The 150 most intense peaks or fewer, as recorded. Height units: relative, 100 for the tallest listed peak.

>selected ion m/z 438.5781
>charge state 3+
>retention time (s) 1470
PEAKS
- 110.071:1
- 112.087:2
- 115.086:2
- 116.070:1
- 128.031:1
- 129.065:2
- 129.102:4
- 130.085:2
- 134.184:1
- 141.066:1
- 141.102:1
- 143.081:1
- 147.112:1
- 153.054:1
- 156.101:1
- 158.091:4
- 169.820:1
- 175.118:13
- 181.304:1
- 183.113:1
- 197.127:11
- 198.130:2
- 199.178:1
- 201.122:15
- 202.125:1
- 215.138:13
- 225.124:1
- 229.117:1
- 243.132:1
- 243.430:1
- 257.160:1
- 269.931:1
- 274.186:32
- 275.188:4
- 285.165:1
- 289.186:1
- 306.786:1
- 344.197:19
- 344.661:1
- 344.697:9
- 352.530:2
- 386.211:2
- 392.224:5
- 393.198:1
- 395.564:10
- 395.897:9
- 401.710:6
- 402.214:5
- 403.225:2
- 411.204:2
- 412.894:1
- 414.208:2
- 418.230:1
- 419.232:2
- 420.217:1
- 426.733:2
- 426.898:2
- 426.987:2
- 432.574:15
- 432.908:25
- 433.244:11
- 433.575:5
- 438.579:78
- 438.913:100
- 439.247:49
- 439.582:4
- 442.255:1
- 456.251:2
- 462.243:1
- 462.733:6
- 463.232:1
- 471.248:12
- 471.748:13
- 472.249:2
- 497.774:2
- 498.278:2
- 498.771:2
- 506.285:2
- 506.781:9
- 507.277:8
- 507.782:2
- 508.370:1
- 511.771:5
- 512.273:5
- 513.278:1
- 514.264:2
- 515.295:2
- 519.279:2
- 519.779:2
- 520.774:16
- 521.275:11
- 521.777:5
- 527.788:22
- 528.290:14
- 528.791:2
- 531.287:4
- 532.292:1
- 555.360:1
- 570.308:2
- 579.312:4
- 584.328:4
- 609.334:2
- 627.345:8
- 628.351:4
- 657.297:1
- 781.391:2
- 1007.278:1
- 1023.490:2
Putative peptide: EIIRDRQEVR, probability 99%
PTMs: none
Calculated monoisotopic mass: 1312.7211 Da
Precursor mass error: -6.6 ppm
Source protein: Testis-expressed protein 9 (TEX9, Q8N6V9)
Location: 59-68
Taxon: Homo sapiens
Measured neutral mass: 1312.712 Da
Identified fragments: imm(R-NH3) 112.087, y1-NH3 158.091, y1 175.118, internal EV-CO 201.122, internal EV-CO isotope 202.125, a2 215.138, b2-H2O 225.124, internal EV 229.117, b2 243.132, y2-NH3 257.160, y2 274.186, y2 isotope 275.188, internal RQ 285.165, y5++ 344.197, y5++ isotope 344.697, b6++ 392.224, y6-NH3++ 393.198, y9+++ 395.564, y9+++ isotope 395.897, y6++ 401.710, y6++ isotope 402.214, y3 403.225, internal RQE 414.208, parent-H2O+++ 432.574, parent+++ 438.579, parent+++ isotope 438.913, parent+++ 2nd isotope 439.247, parent+++ 3rd isotope 439.582, b7++ 456.251, y7-NH3++ 471.248, y7-NH3++ isotope 471.748, y7-NH3++ 2nd isotope 472.249, b8-H2O++ 511.771, b8-H2O++ isotope 512.273, y4-H2O 513.278, y4-NH3 514.264, b8++ 520.774, b8++ isotope 521.275, b8++ 2nd isotope 521.777, y8-NH3++ 527.788, y8-NH3++ isotope 528.290, y8-NH3++ 2nd isotope 528.791, y4 531.287, y4 isotope 532.292, b9++ 570.308, y9-NH3++ 584.328, b5-H2O 609.334, b5 627.345, b5 isotope 628.351

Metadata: Organism: Homo sapiens. Protease for the digest: trypsin. Fragmentation type: HCD.